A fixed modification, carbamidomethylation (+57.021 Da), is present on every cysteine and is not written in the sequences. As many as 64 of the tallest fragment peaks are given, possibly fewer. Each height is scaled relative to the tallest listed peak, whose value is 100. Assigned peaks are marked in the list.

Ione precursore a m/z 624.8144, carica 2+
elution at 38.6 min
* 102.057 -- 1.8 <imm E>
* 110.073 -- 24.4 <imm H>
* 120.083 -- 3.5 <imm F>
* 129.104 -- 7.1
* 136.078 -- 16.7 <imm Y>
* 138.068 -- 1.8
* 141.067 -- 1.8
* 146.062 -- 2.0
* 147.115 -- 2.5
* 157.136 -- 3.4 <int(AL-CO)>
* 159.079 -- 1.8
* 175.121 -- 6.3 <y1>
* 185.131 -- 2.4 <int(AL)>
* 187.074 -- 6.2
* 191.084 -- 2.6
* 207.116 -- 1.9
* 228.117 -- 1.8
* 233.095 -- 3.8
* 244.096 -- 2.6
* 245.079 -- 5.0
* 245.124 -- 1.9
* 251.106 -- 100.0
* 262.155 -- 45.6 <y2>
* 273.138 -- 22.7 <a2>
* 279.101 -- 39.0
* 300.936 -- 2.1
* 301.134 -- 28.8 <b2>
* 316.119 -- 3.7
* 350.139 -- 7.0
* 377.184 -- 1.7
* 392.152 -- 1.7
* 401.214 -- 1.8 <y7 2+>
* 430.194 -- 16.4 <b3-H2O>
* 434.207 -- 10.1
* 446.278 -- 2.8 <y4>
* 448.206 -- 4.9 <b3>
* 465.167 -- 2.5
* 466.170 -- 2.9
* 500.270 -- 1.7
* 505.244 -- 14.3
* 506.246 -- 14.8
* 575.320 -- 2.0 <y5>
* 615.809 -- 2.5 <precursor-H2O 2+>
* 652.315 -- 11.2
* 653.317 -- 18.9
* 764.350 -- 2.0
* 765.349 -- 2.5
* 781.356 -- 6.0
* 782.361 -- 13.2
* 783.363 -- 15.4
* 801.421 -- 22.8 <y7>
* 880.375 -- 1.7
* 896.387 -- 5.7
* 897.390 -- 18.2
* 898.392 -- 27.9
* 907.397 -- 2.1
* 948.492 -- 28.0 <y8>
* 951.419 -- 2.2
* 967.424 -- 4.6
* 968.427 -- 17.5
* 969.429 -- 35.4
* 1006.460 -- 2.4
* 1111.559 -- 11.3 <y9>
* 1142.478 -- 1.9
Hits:
* HYFPEEALSR [0.99]
PTMs: none | Formula: C57H81N15O17 | Precursor mass error: +16.6 ppm | Backbone bonds with an ion: 7 of 9 | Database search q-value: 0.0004 | Measured neutral mass: 1247.614 Da | Order taken from the database: P4-E5, A7-L8
Likely interfering peptide: DYADEFAGDSR, 2+, precursor 623.26. Ions: b2 279.101 | b3 350.139 | y3 377.184 | y4 434.207 | b4 465.167 | y5 505.244 | y6 652.315 | y7 781.356 | y8 896.387 | y9 967.424

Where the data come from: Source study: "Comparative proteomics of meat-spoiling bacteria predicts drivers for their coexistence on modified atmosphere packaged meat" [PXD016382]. Sample conditions: material: bacterial cells; medium: meat simulation medium; time: exponential growth phase. Cleavage enzyme: trypsin. The fragmentation method was HCD, and the measurements were made on Q Exactive HF-X.